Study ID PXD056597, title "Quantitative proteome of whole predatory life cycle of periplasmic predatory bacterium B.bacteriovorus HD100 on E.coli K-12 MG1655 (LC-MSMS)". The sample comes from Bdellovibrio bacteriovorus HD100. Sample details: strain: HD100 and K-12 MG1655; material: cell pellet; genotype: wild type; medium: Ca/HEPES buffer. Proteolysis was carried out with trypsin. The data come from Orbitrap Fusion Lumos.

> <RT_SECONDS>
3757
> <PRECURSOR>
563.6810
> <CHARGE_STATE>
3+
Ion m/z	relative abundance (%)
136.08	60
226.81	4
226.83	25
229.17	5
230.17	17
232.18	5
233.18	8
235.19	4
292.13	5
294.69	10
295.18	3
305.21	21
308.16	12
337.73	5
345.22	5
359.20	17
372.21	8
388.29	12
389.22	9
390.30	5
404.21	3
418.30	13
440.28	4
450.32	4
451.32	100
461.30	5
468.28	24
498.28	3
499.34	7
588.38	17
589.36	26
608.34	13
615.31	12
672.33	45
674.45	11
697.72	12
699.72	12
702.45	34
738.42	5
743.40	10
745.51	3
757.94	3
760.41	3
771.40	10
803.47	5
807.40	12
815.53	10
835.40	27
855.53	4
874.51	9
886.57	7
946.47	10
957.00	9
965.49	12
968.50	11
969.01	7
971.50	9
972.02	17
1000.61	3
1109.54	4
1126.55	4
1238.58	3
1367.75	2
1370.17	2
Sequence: (+304.21)-LNGLIANTHK(+304.21) (secure)
Formula: C63[13C]14H131N17[15N]4O20; Mass error: -1.1 ppm; Bonds covered: 8 of 9; Species: Bdellovibrio bacteriovorus
Fragment annotation:
451.32,y1
702.45,b4
589.36,b3
305.21,intact tag
588.38,y2
418.30,b1
674.45,a4
815.53,b5
294.69,y2^2
874.51,y5
886.57,b6
803.47,y4
345.22,y3^2
390.30,a1
1000.61,b7